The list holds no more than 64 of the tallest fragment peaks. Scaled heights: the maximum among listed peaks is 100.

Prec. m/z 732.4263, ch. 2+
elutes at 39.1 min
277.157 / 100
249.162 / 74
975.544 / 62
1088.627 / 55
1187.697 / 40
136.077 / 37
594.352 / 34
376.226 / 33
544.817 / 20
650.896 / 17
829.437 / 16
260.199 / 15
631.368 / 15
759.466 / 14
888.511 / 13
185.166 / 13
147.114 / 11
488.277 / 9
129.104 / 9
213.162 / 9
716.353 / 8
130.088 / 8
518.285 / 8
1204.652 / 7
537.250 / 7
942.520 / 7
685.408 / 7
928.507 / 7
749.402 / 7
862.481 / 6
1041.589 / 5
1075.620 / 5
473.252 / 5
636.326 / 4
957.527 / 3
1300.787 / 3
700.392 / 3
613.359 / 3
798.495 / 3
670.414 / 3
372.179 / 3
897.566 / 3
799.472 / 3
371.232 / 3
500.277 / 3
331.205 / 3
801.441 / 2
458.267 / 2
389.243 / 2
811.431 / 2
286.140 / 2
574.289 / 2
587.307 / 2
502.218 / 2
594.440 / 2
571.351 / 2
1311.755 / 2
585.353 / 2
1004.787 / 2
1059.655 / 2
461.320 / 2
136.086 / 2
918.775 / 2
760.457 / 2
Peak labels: 147.114: y1; 260.199: y2; 389.243: y3; 518.285: y4; 631.368: y5; 759.466: y6; 888.511: y7; 975.544: y8; 488.277: y8²⁺; 1088.627: y9; 544.817: y9²⁺; 1187.697: y10; 594.352: y10²⁺; 1300.787: y11; 650.896: y11²⁺; 277.157: b2; 376.226: b3; 1075.620: b9; 1204.652: b10; 129.104: y1-H2O; 130.088: y1-NH3; 371.232: y3-H2O; 500.277: y4-H2O; 613.359: y5-H2O; 957.527: y8-H2O; 585.353: y10-H2O²⁺; 249.162: a2; 185.166: int. LV-CO; 213.162: int. LV; 372.179: int. LEE; 458.267: int. ISEK; 136.077: imm. Y
Possible sequences: {"YLVISEKLEEIK": "99%"}
Mods: none
Precursor mass error: +6.7 ppm
Backbone bonds with an ion: 11 of 11
Source protein: Leucine-rich repeat-containing protein 42 (LRRC42, Q9Y546)
Species: Homo sapiens
Order not fixed by the main ion series: none

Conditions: The specimen is from Homo sapiens. Enzyme used for proteolysis: trypsin. Which fragmentation method? HCD.